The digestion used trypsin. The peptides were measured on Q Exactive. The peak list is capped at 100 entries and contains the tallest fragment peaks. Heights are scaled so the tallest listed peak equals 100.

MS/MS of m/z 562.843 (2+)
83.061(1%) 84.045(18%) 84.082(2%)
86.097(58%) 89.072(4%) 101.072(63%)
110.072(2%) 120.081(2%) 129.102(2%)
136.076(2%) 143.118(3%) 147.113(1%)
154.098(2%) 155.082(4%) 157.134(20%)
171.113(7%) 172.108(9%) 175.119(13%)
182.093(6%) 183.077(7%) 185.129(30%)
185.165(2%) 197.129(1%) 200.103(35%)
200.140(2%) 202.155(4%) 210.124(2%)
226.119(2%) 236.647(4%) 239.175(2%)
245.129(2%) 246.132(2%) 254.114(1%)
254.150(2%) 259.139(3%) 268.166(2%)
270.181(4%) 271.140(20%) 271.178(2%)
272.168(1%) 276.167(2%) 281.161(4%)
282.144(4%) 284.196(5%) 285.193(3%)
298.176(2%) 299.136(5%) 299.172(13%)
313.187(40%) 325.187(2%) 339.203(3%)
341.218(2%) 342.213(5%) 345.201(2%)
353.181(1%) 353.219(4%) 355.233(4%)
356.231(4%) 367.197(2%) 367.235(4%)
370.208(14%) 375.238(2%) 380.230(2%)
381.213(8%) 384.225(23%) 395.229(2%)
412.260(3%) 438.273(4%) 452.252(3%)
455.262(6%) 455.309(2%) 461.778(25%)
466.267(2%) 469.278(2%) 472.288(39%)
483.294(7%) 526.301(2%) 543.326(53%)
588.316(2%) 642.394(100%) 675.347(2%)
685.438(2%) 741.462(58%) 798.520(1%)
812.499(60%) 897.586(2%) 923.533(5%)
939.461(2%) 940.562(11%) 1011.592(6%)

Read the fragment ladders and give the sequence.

With a charge of 2+, the precursor at m/z 562.843 amounts to 1123.671 Da as a neutral molecule.

Reading the y ions from the C-terminus, with water plus a proton (19.018) as the start:
y1 175.119: +156.101 = R
y2 276.167: +101.048 = T
y3 375.238: +99.071 = V
y4 472.288: +97.050 = P
y5 543.326: +71.038 = A
y6 642.394: +99.068 = V
y7 741.462: +99.068 = V
y8 812.499: +71.037 = A
y9 940.562: +128.063 = Q
y10 1011.592: +71.030 = A
From the last y ion to the whole peptide (MH+): 113.09 = L/I

b-ion series, N-terminus onward, starting at 1.007 (a proton):
b2 185.129: +184.122 = a gap (could be A + L/I, in either order)
b3 313.187: +128.058 = Q
b4 384.225: +71.038 = A
b5 483.294: +99.069 = V

The spectrum matches IAQAVVAPVTR, whose calculated mass is 1123.671 Da. The mass differences alone cannot distinguish L from I.

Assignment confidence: very strong
Peak assignments: 84.045: imm. Q-NH3; 86.097: imm. L/I; 101.072: imm. Q; 143.118: int(AV-CO); 157.134: a2; 171.113: int(AV); 172.108: int(AQ-CO); 175.119: y1; 185.129: b2; 197.129: int(PV); 200.103: int(AQ); 259.139: y2-NH3; 268.166: int(VAP); 270.181: int(AVV); 271.140: int(AQA); 272.168: y5²⁺; 276.167: y2; 285.193: a3; 298.176: int(PVT); 299.172: int(QAV); 313.187: b3; 341.218: int(AVVA); 356.231: a4; 367.197: b4-NH3; 367.235: int(VVAP); 370.208: int(AQAV); 375.238: y3; 384.225: b4; 455.262: y4-NH3; 461.778: y9-H2O²⁺; 466.267: b5-NH3; 472.288: y4; 483.294: b5; 526.301: y5-NH3; 543.326: y5; 642.394: y6; 741.462: y7; 812.499: y8; 923.533: y9-NH3; 940.562: y9; 1011.592: y10